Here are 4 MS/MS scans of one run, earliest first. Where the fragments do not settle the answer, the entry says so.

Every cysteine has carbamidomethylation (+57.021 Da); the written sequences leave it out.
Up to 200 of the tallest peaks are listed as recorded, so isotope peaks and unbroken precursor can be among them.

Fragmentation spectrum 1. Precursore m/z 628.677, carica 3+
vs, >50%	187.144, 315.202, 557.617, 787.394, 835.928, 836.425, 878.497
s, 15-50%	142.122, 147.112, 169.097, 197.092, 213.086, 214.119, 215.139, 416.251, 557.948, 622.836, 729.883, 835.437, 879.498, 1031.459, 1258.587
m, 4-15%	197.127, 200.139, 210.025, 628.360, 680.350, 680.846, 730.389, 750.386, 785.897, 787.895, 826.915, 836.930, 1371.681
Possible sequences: {"LTVAKLNIDENQETPAK": 0.99}
Chemical formula: C81H138N22O29 | Calculated monoisotopic mass: 1883.0000 Da | Share of listed intensity explained: 42% | Bond coverage: 10 of 16 | Neutral mass: 1883.009 Da | Residues whose order the peaks leave open: L1-T2, N7-I8, D9-E10, N11-E13, P15-A16
Interpreted peaks: [(147.112, "y1"), (169.097, "internal PA"), (187.144, "a2"), (197.127, "b2-18"), (200.139, "y2-18"), (215.139, "b2"), (315.202, "y3"), (416.251, "y4"), (750.386, "y13^2+"), (785.897, "y14^2+"), (787.394, "y7"), (826.915, "y15-17^2+"), (835.437, "y15^2+"), (1031.459, "y9"), (1258.587, "y11"), (1371.681, "y12")]

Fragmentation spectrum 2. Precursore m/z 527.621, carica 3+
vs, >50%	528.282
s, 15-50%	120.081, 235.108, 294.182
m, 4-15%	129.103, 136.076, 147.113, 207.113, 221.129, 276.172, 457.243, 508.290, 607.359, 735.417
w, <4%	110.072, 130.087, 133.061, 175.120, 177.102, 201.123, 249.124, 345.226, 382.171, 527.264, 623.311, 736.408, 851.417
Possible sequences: {"TFLEQNLQVYGLR": 0.99}
Chemical formula: C72H113N19O21 | Calculated monoisotopic mass: 1579.8358 Da | Share of listed intensity explained: 20% | Bond coverage: 6 of 12 | Neutral mass: 1579.841 Da | Residues whose order the peaks leave open: T1-F2, L3-L7, G11-L12
Interpreted peaks: [(120.081, "imm(F)"), (136.076, "imm(Y)"), (175.120, "y1"), (221.129, "a2"), (249.124, "b2"), (345.226, "y3"), (508.290, "y4"), (607.359, "y5"), (735.417, "y6")]

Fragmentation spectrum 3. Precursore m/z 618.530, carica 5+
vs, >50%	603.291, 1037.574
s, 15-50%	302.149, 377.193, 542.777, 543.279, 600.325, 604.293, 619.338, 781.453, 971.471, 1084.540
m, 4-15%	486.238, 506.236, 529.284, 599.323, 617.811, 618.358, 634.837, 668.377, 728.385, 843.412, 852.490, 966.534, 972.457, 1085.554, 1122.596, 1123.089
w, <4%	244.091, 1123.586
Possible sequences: {"RPQFAQDQLIAALQIIQHGDIQPEAMR as its M+1 isotope": 0.80, "RPQFAQDQLIAALQIIQHGDIEPEAMR": 0.10}
Neutral mass: 3087.614 Da (M+1 peak)
Interpreted peaks, assuming the first: [(244.091, "internal QD"), (302.149, "y5^2+"), (377.193, "y3"), (486.238, "b8^2+"), (506.236, "y4"), (529.284, "b4"), (542.777, "b9^2+"), (543.279, "b9^2+ iso1"), (599.323, "b10^2+"), (600.325, "b5"), (603.291, "y5"), (604.293, "y5 iso1"), (634.837, "b11^2+"), (728.385, "b6"), (843.412, "b7"), (971.471, "b8"), (1084.540, "b9"), (1122.596, "b20^2+"), (1123.089, "b20^2+ iso1"), (1123.586, "b20^2+ iso2")]

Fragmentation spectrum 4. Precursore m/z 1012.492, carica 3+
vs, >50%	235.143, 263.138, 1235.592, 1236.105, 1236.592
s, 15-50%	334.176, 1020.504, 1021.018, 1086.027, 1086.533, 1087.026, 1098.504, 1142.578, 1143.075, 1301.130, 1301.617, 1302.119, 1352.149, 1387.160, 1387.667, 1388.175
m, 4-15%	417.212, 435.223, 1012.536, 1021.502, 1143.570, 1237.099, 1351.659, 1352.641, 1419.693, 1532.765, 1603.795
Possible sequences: {"VYATMGELMGEIHALAIHTYTAEEWAK": 0.90}
Chemical formula: C137H207N33O41S2 | Calculated monoisotopic mass: 3034.4569 Da | Share of listed intensity explained: 79% | Bond coverage: 11 of 26 | Neutral mass: 3034.454 Da | Residues whose order the peaks leave open: V1-Y2, M5-E7, G10-H13, A16-I17, T19-K27
Interpreted peaks: [(235.143, "a2"), (263.138, "b2"), (334.176, "b3"), (417.212, "b4-18"), (435.223, "b4"), (1020.504, "y18^2+"), (1086.027, "y19^2+"), (1086.533, "y19^2+ iso1"), (1087.026, "y19^2+ iso2"), (1098.504, "y9"), (1142.578, "y20^2+"), (1143.075, "y20^2+ iso1"), (1143.570, "y20^2+ iso2"), (1235.592, "y10"), (1236.592, "y10 iso1"), (1301.130, "y23^2+"), (1351.659, "y24^2+"), (1352.149, "y24^2+ iso1"), (1352.641, "y24^2+ iso2"), (1387.160, "y25^2+"), (1387.667, "y25^2+ iso1"), (1388.175, "y25^2+ iso2"), (1419.693, "y12"), (1532.765, "y13"), (1603.795, "y14")]

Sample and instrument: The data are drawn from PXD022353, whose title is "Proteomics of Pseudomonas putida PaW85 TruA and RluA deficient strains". Sample from Pseudomonas putida KT2440. Sample details: strain: PaW85 (KT2440 isogenic); material: whole cells; genotype: truA deletion; medium: M9 glucose + casamino acids; time: mid-log phase. Proteins were subjected to digestion with trypsin. Spectra were acquired on LTQ Orbitrap XL.